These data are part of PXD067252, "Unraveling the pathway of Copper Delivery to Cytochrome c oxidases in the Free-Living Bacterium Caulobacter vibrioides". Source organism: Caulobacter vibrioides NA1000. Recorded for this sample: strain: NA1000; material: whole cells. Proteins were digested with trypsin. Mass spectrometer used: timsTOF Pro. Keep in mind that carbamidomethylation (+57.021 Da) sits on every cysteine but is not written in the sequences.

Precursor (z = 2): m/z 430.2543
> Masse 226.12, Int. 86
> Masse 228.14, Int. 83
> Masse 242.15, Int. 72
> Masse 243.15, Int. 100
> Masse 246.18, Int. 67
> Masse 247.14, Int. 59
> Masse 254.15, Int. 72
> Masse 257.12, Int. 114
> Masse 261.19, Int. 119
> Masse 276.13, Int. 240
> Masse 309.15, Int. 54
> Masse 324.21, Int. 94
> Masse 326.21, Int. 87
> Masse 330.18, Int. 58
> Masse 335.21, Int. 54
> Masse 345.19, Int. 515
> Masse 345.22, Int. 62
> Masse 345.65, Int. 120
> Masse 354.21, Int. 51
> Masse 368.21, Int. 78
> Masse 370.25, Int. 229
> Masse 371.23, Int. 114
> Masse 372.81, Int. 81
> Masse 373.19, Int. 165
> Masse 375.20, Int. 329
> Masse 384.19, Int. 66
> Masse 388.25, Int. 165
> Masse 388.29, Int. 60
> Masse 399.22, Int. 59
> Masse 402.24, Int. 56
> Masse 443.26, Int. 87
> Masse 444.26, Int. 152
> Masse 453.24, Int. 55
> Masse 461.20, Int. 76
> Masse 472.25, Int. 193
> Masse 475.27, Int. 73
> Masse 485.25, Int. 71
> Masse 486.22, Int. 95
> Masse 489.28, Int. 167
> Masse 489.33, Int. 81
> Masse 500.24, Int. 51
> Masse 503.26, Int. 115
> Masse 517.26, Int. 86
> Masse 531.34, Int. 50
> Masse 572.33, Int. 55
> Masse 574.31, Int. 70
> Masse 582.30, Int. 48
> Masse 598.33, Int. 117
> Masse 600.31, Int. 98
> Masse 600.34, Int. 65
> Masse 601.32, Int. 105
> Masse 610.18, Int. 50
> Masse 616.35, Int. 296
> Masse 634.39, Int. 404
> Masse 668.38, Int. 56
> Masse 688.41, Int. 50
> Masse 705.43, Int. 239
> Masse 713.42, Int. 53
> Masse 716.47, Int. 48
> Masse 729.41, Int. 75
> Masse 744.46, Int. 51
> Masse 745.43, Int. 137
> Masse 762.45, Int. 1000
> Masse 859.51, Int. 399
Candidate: PGAFVQLK
ID confidence: 99%
Precursor error: -2.7 ppm
Matched intensity: 55%
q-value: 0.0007
From protein: ATP synthase subunit beta (atpD, Q9A2V9)
Organism: Caulobacter vibrioides
Observed mass: 858.494 Da
Cleavage: one end was not made by the enzyme
Order taken from the database: L7-K8
Fragment matches: 226.12 -> b3+ | 276.13 -> internal GAF | 345.19 -> a4+ | 370.25 -> y3-H2O+ | 371.23 -> y3-NH3+ | 373.19 -> b4+ | 375.20 -> internal FVQ | 388.25 -> y3+ | 444.26 -> a5+ | 472.25 -> b5+ | 582.30 -> b6-H2O+ | 600.31 -> b6+ | 634.39 -> y5+ | 688.41 -> y6-NH3+ | 705.43 -> y6+ | 745.43 -> y7-NH3+ | 762.45 -> y7+ | 859.51 -> prec+